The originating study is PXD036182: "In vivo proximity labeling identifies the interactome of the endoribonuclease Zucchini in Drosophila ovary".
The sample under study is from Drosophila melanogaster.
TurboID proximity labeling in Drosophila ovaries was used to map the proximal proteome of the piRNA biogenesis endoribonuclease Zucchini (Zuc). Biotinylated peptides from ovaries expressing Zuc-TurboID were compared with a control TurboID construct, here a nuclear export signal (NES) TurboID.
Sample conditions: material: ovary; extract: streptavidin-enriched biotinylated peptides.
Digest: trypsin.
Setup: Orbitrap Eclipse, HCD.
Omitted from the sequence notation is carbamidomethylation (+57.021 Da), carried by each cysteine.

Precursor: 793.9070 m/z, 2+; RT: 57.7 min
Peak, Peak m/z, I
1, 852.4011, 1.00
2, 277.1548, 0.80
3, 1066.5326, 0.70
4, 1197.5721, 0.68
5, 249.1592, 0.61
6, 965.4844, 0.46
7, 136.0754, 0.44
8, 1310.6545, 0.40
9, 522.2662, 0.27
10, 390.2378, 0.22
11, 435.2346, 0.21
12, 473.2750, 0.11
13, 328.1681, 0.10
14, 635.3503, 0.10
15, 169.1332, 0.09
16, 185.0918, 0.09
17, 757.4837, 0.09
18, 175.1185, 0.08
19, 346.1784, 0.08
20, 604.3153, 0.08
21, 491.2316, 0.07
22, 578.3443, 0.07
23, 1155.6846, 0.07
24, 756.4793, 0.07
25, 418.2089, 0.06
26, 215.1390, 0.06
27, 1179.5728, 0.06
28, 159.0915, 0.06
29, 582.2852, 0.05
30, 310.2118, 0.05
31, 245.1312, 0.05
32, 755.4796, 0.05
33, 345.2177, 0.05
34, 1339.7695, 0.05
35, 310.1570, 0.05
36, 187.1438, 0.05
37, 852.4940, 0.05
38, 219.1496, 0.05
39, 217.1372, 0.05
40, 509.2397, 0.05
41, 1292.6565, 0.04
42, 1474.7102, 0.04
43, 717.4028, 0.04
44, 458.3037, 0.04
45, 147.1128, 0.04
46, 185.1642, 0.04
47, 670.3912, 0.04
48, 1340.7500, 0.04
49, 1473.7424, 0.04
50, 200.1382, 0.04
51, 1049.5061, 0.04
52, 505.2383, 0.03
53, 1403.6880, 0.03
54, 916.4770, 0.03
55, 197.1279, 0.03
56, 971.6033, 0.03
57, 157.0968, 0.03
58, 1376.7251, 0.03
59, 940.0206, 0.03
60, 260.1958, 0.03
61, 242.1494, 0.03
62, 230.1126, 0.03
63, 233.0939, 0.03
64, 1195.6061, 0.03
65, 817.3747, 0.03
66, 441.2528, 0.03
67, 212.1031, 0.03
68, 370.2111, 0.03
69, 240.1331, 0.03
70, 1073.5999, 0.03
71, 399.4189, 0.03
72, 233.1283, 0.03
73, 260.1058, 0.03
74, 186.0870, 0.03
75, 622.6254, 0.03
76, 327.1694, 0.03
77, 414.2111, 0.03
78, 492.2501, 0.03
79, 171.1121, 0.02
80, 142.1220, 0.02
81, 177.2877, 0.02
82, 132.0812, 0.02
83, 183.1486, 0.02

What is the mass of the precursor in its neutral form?
1585.799 Da, obtained as 2 × (m/z − 1.00728).

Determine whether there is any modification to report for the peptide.
No.

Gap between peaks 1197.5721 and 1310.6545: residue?
The residue mass of leucine or isoleucine (L/I) is 113.0841, which matches the gap of 113.0824.

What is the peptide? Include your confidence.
{"LYIMTLGCLSPYR": "very high"}

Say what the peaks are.
136.0754 [imm. Y]; 157.0968 [internal SP-CO]; 171.1121 [internal LG]; 175.1185 [y1]; 185.0918 [internal SP]; 187.1438 [internal TL-CO]; 197.1279 [internal TL-H2O]; 215.1390 [internal TL]; 217.1372 [internal IM-CO]; 233.0939 [internal MT]; 245.1312 [internal IM]; 249.1592 [a2]; 277.1548 [b2]; 328.1681 [internal IMT-H2O]; 346.1784 [internal IMT]; 390.2378 [b3]; 418.2089 [y3-NH3]; 435.2346 [y3]; 505.2383 [y4-NH3]; 509.2397 [internal YIMT]; 522.2662 [y4]; 604.3153 [b5-H2O]; 635.3503 [y5]; 717.4028 [b6-H2O]; 852.4011 [y7]; 965.4844 [y8]; 1049.5061 [y9-NH3]; 1066.5326 [y9]; 1179.5728 [y10-H2O]; 1197.5721 [y10]; 1292.6565 [y11-H2O]; 1310.6545 [y11]

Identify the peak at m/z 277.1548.
The ion observed at m/z 277.1548 is b2. It represents the first 2 residues (LY), charge 1+.